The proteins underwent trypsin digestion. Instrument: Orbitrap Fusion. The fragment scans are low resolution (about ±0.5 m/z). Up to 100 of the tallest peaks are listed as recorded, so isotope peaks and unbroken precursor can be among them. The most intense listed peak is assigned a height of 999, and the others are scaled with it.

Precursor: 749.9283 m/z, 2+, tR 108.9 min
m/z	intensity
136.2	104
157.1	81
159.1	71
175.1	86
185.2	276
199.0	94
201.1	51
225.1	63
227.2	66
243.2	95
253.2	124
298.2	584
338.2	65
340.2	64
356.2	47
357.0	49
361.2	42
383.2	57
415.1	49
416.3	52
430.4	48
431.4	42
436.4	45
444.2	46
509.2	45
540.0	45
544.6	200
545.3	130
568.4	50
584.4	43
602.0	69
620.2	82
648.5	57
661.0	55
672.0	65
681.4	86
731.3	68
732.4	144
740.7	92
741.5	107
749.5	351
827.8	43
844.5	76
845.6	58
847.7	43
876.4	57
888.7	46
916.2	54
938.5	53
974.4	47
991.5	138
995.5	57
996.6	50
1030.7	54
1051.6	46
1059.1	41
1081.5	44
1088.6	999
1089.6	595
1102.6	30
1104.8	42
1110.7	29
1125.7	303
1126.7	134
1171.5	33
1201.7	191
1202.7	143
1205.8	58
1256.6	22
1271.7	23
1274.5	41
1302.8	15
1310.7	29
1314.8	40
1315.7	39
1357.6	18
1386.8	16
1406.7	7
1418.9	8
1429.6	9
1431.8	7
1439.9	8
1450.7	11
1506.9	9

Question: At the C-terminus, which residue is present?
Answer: Arginine, i.e. R.

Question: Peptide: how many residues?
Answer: Peptide length = 12 residues.

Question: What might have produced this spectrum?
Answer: IAILPFYLYVMR, 99%

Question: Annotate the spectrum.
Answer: 175.1: y1, 568.4: y4, 681.4: y5, 844.5: y6, 991.5: y7, 1088.6: y8, 544.6: y8^2+, 1201.7: y9, 1314.8: y10, 185.2: b2, 298.2: b3, 974.4: y7-NH3, 157.1: a2 or y1-H2O, 740.7: precursor-H2O^2+, 136.2: imm Y, 1089.6: y8 13C, 1202.7: y9 13C, 1315.7: y10 13C

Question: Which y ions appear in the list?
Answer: y1, y4, y5, y6, y7, y8, y9 and y10.

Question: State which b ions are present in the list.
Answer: b2 and b3.

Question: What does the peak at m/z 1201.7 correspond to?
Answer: m/z 1201.7 is assigned as y9, that is, the last 9 residues (LPFYLYVMR), charge 1+.

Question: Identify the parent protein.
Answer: Probable serine/threonine-protein phosphatase 2A regulatory subunit B'' subunit TON2 (TON2, Q9FEE2), residues 173 to 184; the same sequence is also encoded elsewhere (other genes: 2).